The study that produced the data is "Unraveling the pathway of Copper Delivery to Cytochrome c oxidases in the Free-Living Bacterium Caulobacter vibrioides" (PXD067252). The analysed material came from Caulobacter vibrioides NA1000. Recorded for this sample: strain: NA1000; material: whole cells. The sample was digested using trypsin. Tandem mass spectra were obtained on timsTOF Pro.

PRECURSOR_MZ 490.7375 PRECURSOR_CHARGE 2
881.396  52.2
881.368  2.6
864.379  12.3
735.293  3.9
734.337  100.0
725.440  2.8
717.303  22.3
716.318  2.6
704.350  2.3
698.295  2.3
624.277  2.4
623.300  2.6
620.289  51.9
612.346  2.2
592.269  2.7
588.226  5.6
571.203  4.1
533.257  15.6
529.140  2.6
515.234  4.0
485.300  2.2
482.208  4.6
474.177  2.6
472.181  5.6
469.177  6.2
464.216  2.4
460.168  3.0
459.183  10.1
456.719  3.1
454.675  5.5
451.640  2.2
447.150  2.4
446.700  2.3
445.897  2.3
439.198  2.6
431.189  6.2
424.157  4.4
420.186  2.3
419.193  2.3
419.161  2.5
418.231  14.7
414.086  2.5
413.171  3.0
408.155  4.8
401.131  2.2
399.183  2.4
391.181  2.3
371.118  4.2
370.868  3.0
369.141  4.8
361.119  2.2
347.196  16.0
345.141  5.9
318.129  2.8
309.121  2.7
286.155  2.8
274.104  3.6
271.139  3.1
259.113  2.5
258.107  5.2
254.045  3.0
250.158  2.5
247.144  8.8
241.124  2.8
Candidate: VFNSDAAEK [near certain, 99%]
Calculated mass: 979.4611 Da
Cleavages seen: 6 of 8
Protein match: Pyruvate, phosphate dikinase (CCNA_01538, A0A0H3C7L8)
Position in protein: 428-436
Taxon: Caulobacter vibrioides
Measured neutral mass: 979.460 Da
Specificity: one end was not made by the enzyme
Order taken from the database: A7-K9
Peak identities:
881.396  52.2 [y8]
881.368  2.6 [unknown]
864.379  12.3 [y8-NH3]
735.293  3.9 [unknown]
734.337  100.0 [y7]
725.440  2.8 [unknown]
717.303  22.3 [y7-NH3]
716.318  2.6 [y7-H2O]
704.350  2.3 [unknown]
698.295  2.3 [unknown]
624.277  2.4 [unknown]
623.300  2.6 [unknown]
620.289  51.9 [y6]
612.346  2.2 [unknown]
592.269  2.7 [unknown]
588.226  5.6 [unknown]
571.203  4.1 [unknown]
533.257  15.6 [y5]
529.140  2.6 [unknown]
515.234  4.0 [unknown]
485.300  2.2 [unknown]
482.208  4.6 [unknown]
474.177  2.6 [unknown]
472.181  5.6 [unknown]
469.177  6.2 [unknown]
464.216  2.4 [unknown]
460.168  3.0 [unknown]
459.183  10.1 [unknown]
456.719  3.1 [unknown]
454.675  5.5 [unknown]
451.640  2.2 [unknown]
447.150  2.4 [unknown]
446.700  2.3 [unknown]
445.897  2.3 [unknown]
439.198  2.6 [unknown]
431.189  6.2 [b4-NH3]
424.157  4.4 [unknown]
420.186  2.3 [unknown]
419.193  2.3 [unknown]
419.161  2.5 [unknown]
418.231  14.7 [y4]
414.086  2.5 [unknown]
413.171  3.0 [unknown]
408.155  4.8 [unknown]
401.131  2.2 [unknown]
399.183  2.4 [unknown]
391.181  2.3 [unknown]
371.118  4.2 [unknown]
370.868  3.0 [unknown]
369.141  4.8 [unknown]
361.119  2.2 [unknown]
347.196  16.0 [y3]
345.141  5.9 [SDAA internal]
318.129  2.8 [unknown]
309.121  2.7 [unknown]
286.155  2.8 [unknown]
274.104  3.6 [SDA internal]
271.139  3.1 [unknown]
259.113  2.5 [unknown]
258.107  5.2 [DAA internal]
254.045  3.0 [unknown]
250.158  2.5 [unknown]
247.144  8.8 [b2]
241.124  2.8 [unknown]